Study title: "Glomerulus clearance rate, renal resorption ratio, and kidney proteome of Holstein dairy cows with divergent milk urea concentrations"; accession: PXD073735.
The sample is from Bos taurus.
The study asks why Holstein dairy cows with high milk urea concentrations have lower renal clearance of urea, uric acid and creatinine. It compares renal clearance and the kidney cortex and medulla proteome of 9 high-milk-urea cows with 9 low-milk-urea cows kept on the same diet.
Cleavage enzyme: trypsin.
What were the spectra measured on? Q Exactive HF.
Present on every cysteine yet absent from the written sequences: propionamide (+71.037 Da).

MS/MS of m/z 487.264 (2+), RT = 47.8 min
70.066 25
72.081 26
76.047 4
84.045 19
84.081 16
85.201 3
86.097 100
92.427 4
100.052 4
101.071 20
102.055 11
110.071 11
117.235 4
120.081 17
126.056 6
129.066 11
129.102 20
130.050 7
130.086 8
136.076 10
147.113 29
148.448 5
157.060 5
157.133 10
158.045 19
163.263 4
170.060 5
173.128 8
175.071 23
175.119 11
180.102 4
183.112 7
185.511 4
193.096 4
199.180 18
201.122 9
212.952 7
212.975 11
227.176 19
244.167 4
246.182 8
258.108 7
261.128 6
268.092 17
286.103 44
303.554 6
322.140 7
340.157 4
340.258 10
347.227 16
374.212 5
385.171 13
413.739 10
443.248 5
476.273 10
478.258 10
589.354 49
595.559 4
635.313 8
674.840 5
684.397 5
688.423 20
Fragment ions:
147.113  y1
246.182  y2
347.227  y3
476.273  y4
589.354  y5
688.423  y6
158.045  b1
286.103  b2
385.171  b3
129.102  y1-18
130.086  y1-17
268.092  b2-18
130.050  a1
258.108  a2
478.258  p-18^2
173.128  TV-28 internal
183.112  TV-18 internal
201.122  TV internal
443.248  VLET internal
72.081  imm. V
84.045  imm. E-18
84.081  imm. K-17
86.097  imm. L/I
101.071  imm. Q
102.055  imm. E
Suggested sequence: (fo)-EQVLETVK
Confidence in the match: 90%
Cleavages seen: 7 of 7
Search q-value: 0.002
From protein: Glutamyl aminopeptidase (ENPEP, Q32LQ0)
Position in protein: 927-934
Taxon: Bos taurus
Precursor neutral mass: 972.513 Da